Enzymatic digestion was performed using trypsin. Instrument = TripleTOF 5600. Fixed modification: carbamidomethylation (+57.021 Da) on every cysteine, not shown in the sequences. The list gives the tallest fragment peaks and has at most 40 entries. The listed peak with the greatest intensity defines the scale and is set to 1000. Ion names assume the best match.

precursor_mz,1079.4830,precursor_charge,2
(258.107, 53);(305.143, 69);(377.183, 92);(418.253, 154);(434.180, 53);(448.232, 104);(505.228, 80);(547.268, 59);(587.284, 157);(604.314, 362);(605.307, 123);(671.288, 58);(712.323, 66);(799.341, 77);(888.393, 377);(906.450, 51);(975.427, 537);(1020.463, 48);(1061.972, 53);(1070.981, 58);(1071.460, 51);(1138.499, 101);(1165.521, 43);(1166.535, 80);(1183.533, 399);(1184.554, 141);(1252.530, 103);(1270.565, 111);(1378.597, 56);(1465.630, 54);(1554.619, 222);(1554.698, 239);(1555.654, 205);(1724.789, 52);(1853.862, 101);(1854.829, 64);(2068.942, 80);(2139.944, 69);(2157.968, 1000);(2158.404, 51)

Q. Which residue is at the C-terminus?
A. A, that is, alanine.

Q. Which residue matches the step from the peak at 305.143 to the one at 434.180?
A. The gap equals 129.037 and corresponds to glutamate (E), which has a residue mass of 129.043.

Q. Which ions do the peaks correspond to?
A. 258.107: int. EQ, 305.143: y3, 377.183: b3, 434.180: y4, 547.268: y5, 587.284: b6-NH3, 604.314: b6, 888.393: y8, 975.427: y9, 1020.463: b10, 1070.981: prec-NH3++, 1138.499: y10, 1165.521: b11-H2O, 1183.533: b11, 1252.530: y11, 1270.565: b12, 1465.630: b14-NH3, 1724.789: b16, 2068.942: b19

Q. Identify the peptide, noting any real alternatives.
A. VNYAGVSTNNYSPDELEQSA (secure, 99%)

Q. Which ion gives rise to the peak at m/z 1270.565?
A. You are looking at b12 at m/z 1270.565, which corresponds to the first 12 residues (VNYAGVSTNNYS), charge 1+.

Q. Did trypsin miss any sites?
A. No missed cleavages.

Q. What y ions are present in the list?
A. y3, y4, y5, y8, y9, y10 and y11.

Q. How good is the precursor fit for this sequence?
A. Computed m/z 1079.4822, giving +0.8 ppm error.